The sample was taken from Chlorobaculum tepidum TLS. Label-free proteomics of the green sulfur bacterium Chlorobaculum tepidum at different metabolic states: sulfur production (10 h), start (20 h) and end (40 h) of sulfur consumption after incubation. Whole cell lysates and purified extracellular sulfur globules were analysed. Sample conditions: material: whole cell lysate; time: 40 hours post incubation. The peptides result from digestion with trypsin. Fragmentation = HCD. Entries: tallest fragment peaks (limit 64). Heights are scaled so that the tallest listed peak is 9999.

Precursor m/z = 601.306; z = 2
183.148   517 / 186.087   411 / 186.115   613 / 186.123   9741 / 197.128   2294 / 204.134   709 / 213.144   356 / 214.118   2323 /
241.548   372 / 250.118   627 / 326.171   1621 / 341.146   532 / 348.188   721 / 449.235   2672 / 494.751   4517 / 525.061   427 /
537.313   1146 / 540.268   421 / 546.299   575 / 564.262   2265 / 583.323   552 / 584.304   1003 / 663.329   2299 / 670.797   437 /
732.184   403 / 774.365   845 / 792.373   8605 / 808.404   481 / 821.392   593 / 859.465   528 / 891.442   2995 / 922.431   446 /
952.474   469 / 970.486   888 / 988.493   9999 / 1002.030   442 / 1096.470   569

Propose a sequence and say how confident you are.
NVPVEVDTGSGK
Est. probability: 99%
Other candidates: n/a

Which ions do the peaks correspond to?
y2 (204.134), y4 (348.188), y5 (449.235), y6 (564.262), y7 (663.329), y8 (792.373), y9 (891.442), y10 (988.493), y10^2 (494.751), b2 (214.118), y8-H2O (774.365), y10-H2O (970.486), a2 (186.123), internal VP (197.128), internal PVE (326.171), internal PVEVD (540.268)

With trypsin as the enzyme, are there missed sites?
No site was missed.

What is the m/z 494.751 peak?
The peak at m/z 494.751 belongs to y10^2, i.e. the last 10 residues (PVEVDTGSGK), charge 2+.

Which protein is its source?
DNA polymerase I (polA, Q8KBW5), residues 933 to 944.